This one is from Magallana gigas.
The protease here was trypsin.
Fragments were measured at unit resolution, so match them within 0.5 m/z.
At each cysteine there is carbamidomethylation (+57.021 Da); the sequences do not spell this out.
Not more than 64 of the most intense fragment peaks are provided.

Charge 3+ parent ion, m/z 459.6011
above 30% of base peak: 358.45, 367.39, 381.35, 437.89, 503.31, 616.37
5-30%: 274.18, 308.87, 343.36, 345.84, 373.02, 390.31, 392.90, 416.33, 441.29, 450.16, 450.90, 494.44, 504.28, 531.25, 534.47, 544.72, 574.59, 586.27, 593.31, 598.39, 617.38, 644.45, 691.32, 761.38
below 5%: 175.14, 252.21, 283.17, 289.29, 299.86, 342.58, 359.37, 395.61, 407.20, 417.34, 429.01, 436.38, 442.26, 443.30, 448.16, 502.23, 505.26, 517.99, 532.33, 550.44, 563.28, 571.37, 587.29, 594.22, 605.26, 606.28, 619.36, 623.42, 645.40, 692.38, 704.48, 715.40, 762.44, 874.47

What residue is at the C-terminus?
Lysine, i.e. K.

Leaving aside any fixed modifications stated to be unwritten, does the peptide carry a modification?
No reportable modification.

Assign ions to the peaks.
  289.29 y3
  390.31 y4
  503.31 y5
  616.37 y6
  308.87 y6^2
  392.90 y8^2
  450.16 y9^2
  593.31 b5
  345.84 b6^2
  761.38 b7
  381.35 b7^2
  874.47 b8
  437.89 b8^2
  494.44 b9^2
  504.28 y5 iso1
  594.22 b5 iso1
  617.38 y6 iso1
  762.44 b7 iso1

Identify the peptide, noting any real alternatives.
DLHLNPAILTAAK (0.99)

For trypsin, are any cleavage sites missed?
Count: 0.

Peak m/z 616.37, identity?
m/z 616.37 is identified as y6, representing the last 6 residues (ILTAAK), charge 1+.

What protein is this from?
Succinate dehydrogenase cytochrome b560 subunit, mitochondrial (A0A8W8LDZ1), residues 118 to 130 (not unique: other genes encoding it, 2).

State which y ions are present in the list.
y3, y4, y5, y6, y8 and y9.